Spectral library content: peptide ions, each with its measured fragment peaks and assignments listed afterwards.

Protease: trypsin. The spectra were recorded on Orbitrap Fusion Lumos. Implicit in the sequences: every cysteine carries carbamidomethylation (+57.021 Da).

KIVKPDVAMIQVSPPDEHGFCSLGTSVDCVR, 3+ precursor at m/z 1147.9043
175.115; 11,
183.149; 13,
185.093; 3 "SP internal",
197.165; 7,
204.086; 5,
213.086; 7 "PD internal",
226.120; 4,
228.134; 5 "QV internal",
228.171; 14 "VK internal",
238.156; 4,
242.149; 7 "IQ internal",
242.186; 3 "b2",
310.140; 5 "PPD internal",
312.154; 13 "PDV internal",
313.259; 9 "a3",
323.244; 9 "b3-H2O",
341.253; 9 "b3",
359.180; 4,
373.188; 4 "MIQ internal",
383.189; 14 "PDVA internal",
387.151; 8,
434.217; 30 "y3",
438.232; 11,
439.182; 12 "PPDE internal",
469.347; 9 "b4",
514.230; 17 "PDVAM internal",
548.249; 4,
549.242; 7 "y4",
576.235; 7 "PPDEH internal",
627.318; 9 "PDVAMI internal",
662.275; 22,
735.340; 9 "y6",
755.382; 9,
756.395; 4,
797.857; 6 "y14^2",
854.454; 9,
893.411; 27 "y8",
920.957; 4,
941.466; 5,
951.375; 5,
982.564; 8 "b9",
1006.491; 8 "y9",
1007.943; 6 "y18-H2O^2",
1016.938; 11 "y18^2",
1060.445; 7 "y19^2",
1093.528; 10 "y10",
1094.496; 5,
1095.631; 6,
1253.555; 26 "y11",
1400.621; 13 "y12",
1409.812; 7 "b13",
1457.648; 33 "y13",
1594.712; 10 "y14",
1723.705; 8,
1724.759; 7,
1934.826; 11,
1935.812; 27 "y17",
2032.868; 100 "y18",
2119.920; 17 "y19",
2973.353; 14 "y27"
Confidence: 0.99

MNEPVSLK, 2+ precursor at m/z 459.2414
102.055; 6 "imm(E)",
104.053; 68 "imm(M)",
110.071; 29,
120.081; 5,
126.055; 4,
129.066; 4,
129.102; 37 "y1-H2O",
130.086; 18 "y1-NH3",
136.076; 23,
147.113; 37 "y1",
154.050; 5,
157.061; 5,
157.134; 17,
158.092; 5,
169.097; 4,
169.133; 7,
171.076; 11,
171.113; 5,
173.128; 11,
175.119; 22,
181.061; 4,
185.056; 8,
185.128; 12,
187.108; 5,
189.087; 21,
197.128; 10,
201.069; 17,
201.124; 5,
202.082; 49,
209.092; 6,
216.098; 20,
217.082; 11,
226.082; 5,
226.119; 6,
229.064; 15 "b2-NH3",
239.114; 9,
244.093; 10,
246.091; 30 "b2",
249.098; 4,
256.130; 5,
260.197; 11 "y2",
261.156; 4,
262.144; 11,
266.151; 9 "PVS-H2O internal",
267.109; 17,
282.109; 5,
284.125; 4,
284.160; 20 "PVS internal",
286.140; 4,
299.140; 7,
327.136; 5,
341.146; 5 "NEP internal",
347.167; 5,
347.229; 47 "y3",
348.188; 9,
358.106; 7 "b3-NH3",
358.152; 6,
375.134; 6 "b3",
375.233; 11,
377.183; 9,
379.234; 6,
389.168; 12,
389.252; 6,
395.194; 7,
397.245; 4 "PVSL internal",
418.219; 3,
446.298; 12 "y4",
447.258; 7,
488.320; 9,
492.209; 5,
506.210; 3,
510.224; 3,
519.267; 11,
524.209; 5,
525.340; 3 "y5-H2O",
538.298; 24,
542.225; 3,
543.349; 91 "y5",
562.286; 4,
599.294; 7,
602.363; 21,
616.321; 100,
619.305; 20,
650.340; 10,
654.383; 33 "y6-H2O",
672.394; 21 "y6",
674.354; 9,
684.339; 3,
701.363; 31,
702.376; 12,
715.388; 6,
716.378; 5,
732.387; 16,
746.373; 5,
769.409; 21 "y7-NH3",
779.382; 9,
786.436; 52 "y7",
803.402; 22,
852.450; 3,
917.476; 13 "precursor"
Confidence: 0.99

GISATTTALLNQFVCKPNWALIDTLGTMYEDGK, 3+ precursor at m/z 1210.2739
159.073; 8,
171.113; 22 "b2",
173.092; 7 "AT internal",
185.092; 12,
199.181; 9,
204.134; 27 "y2",
212.102; 16 "PN internal",
240.134; 28 "b3-H2O",
242.113; 14,
254.150; 5 "ISA-H2O internal",
258.144; 16 "b3",
260.126; 6,
271.123; 12,
272.105; 10,
272.160; 6 "ISA internal",
276.133; 6 "QF internal",
286.139; 7,
286.174; 10 "TAL internal",
289.132; 23 "CK internal",
290.119; 6,
299.134; 12,
311.171; 14 "b4-H2O",
317.146; 9,
319.161; 27 "y3",
325.150; 12,
329.185; 7 "b4",
339.164; 9,
343.161; 7,
356.193; 6 "LNQ internal",
357.184; 6,
373.150; 9,
375.199; 10 "QFV internal",
382.166; 7,
390.176; 25 "NQF internal",
398.181; 18 "PNW internal",
407.177; 9,
430.193; 13 "y4-H2O",
448.202; 26 "y4",
469.216; 32 "PNWA internal",
469.283; 7,
485.210; 18,
486.235; 12,
489.250; 7,
495.256; 9,
497.238; 13,
503.261; 12 "LNQF internal",
515.247; 11,
523.286; 6,
566.290; 9,
582.301; 29 "PNWAL internal",
593.252; 7 "y5-H2O",
596.310; 8,
599.319; 8,
601.256; 6,
606.304; 6,
610.322; 9,
611.265; 63 "y5",
614.317; 10 "b7-H2O",
616.322; 6,
628.330; 8,
649.322; 7,
667.342; 18,
685.348; 14 "b8-H2O",
686.330; 7,
695.390; 8 "PNWALI internal",
704.362; 8,
710.402; 7,
741.425; 8,
742.306; 35 "y6",
757.354; 11,
780.427; 10,
798.427; 13 "b9-H2O",
810.406; 8,
843.352; 19 "y7",
856.412; 8,
870.434; 16,
882.360; 8 "y8-H2O",
889.471; 9,
900.373; 100 "y8",
902.394; 12,
932.460; 8,
938.485; 8,
997.473; 9,
1013.457; 34 "y9",
1098.518; 9,
1114.497; 36 "y10",
1115.511; 37,
1193.615; 15,
1229.539; 85 "y11",
1324.619; 11 "y12-H2O",
1342.606; 55 "y12",
1352.686; 9,
1358.638; 9,
1455.698; 18 "y13",
1456.718; 20,
1482.754; 8,
1526.710; 21,
1905.924; 16,
1922.902; 18,
1923.931; 45 "y17"
Confidence: 0.99